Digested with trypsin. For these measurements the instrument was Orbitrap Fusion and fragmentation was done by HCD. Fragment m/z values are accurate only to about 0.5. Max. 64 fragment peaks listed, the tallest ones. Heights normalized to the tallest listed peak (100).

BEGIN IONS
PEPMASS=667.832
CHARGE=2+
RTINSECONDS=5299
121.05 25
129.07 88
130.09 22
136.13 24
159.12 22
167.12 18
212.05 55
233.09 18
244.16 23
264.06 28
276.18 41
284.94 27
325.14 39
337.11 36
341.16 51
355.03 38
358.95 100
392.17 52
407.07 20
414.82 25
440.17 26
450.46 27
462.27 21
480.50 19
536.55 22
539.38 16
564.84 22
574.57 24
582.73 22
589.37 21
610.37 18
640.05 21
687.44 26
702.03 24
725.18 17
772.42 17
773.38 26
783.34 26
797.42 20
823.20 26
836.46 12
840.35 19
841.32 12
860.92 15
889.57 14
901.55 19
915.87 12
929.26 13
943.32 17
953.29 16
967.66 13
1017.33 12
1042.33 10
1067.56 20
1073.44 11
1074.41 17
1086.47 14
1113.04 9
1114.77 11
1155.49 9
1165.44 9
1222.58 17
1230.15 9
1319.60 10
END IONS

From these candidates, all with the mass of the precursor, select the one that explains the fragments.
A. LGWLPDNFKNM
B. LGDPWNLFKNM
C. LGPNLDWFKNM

Choice C (LGPNLDWFKNM).

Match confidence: 99%
Peaks accounted for: 159.12 (W immonium), 264.06 (y2), 392.17 (y3), 539.38 (y4), 582.73 (y9^2+), 610.37 (b6), 725.18 (y5), 840.35 (y6), 841.32 (y6 iso1), 943.32 (b8), 953.29 (y7), 1067.56 (y8)